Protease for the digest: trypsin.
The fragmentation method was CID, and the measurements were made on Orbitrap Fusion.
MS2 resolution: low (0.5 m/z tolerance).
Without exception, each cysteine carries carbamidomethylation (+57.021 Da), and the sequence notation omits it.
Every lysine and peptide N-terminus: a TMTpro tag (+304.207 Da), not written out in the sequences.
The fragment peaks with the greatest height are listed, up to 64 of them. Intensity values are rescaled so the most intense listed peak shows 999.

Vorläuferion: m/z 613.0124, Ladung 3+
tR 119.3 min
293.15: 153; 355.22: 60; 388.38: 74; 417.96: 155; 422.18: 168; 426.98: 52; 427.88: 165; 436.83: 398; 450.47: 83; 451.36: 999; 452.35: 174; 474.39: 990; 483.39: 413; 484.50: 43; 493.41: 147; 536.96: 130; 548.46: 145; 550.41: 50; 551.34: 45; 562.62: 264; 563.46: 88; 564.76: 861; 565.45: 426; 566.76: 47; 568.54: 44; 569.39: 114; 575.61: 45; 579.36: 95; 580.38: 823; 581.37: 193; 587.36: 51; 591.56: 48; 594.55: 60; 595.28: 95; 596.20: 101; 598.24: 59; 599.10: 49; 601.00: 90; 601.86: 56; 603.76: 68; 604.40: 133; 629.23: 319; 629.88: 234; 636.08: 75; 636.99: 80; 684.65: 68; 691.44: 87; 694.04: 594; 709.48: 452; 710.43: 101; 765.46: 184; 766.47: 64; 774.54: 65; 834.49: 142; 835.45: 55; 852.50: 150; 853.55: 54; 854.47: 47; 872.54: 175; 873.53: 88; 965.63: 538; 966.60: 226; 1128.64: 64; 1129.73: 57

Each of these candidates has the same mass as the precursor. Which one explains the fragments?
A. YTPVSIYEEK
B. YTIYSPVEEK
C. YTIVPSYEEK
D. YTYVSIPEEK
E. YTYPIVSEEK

Answer: A
b and y ions with a match: 13 for A, 6 for B, 9 for C, 6 for D and 6 for E.

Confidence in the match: very strong, 99%
Labelled peaks: 451.36 (y1 +K) | 580.38 (y2 +E) | 709.48 (y3 +E) | 355.22 (y3++) | 872.54 (y4 +Y) | 436.83 (y4++) | 493.41 (y5++ +I) | 536.96 (y6++ +S) | 569.39 (b2 +YT) | 765.46 (b4 +PV) | 852.50 (b5 +S) | 426.98 (b5++) | 965.63 (b6 +I) | 483.39 (b6++) | 1128.64 (b7 +Y) | 564.76 (b7++) | 629.23 (b8++ +E) | 694.04 (b9++ +E) | 691.44 (y3-H2O) | 834.49 (b5-H2O) | 417.96 (b5-H2O++) | 474.39 (b6-H2O++) | 452.35 (y1 13C) | 581.37 (y2 13C) | 710.43 (y3 13C) | 766.47 (b4 13C) | 835.45 (b5-H2O 13C) | 853.55 (b5 13C) | 873.53 (y4 13C) | 966.60 (b6 13C) | 1129.73 (b7 13C)